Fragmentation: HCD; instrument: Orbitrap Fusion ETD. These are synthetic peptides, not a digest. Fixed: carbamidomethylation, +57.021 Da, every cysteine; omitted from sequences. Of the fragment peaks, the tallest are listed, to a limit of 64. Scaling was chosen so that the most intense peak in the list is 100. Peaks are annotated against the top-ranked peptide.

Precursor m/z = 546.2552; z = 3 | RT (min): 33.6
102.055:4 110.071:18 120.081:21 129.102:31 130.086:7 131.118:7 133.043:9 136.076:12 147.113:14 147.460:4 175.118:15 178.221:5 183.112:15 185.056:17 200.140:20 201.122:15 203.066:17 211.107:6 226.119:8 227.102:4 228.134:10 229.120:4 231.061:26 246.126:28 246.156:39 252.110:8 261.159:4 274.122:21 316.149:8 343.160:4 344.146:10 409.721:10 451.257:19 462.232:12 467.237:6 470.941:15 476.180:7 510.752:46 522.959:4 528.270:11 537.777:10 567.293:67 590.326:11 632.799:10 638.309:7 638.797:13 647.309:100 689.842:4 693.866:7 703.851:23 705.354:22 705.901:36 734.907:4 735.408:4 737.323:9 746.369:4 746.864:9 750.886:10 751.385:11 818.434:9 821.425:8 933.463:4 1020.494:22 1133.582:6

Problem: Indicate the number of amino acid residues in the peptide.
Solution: Peptide length = 14 residues.

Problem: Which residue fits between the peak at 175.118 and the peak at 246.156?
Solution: Observed 71.038, residue mass 71.037, matched to alanine (A).

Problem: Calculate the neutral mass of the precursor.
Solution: 1635.744 Da, the result of (m/z minus 1.00728) times 3.

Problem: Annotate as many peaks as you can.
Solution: [(175.118, "y1 +R"), (246.156, "y2 +A"), (462.232, "y4 +TD"), (590.326, "y5 +K"), (705.354, "y6 +D"), (818.434, "y7 +L"), (409.721, "y7 2+"), (933.463, "y8 +D"), (467.237, "y8 2+"), (1020.494, "y9 +S"), (510.752, "y9 2+"), (1133.582, "y10 +L"), (567.293, "y10 2+"), (647.309, "y11 2+ +C"), (703.851, "y12 2+ +L"), (231.061, "b2 +DD"), (344.146, "b3 +L"), (638.309, "y11-H2O 2+"), (203.066, "a2"), (316.149, "a3"), (183.112, "internal LS-H2O"), (201.122, "internal LS"), (229.120, "internal DL"), (246.126, "internal LC-CO"), (274.122, "internal LC"), (476.180, "internal CLSD"), (133.043, "immonium C(cam)")]

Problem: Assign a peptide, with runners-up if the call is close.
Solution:
1) DDLCLSDLDKTDAR (99%)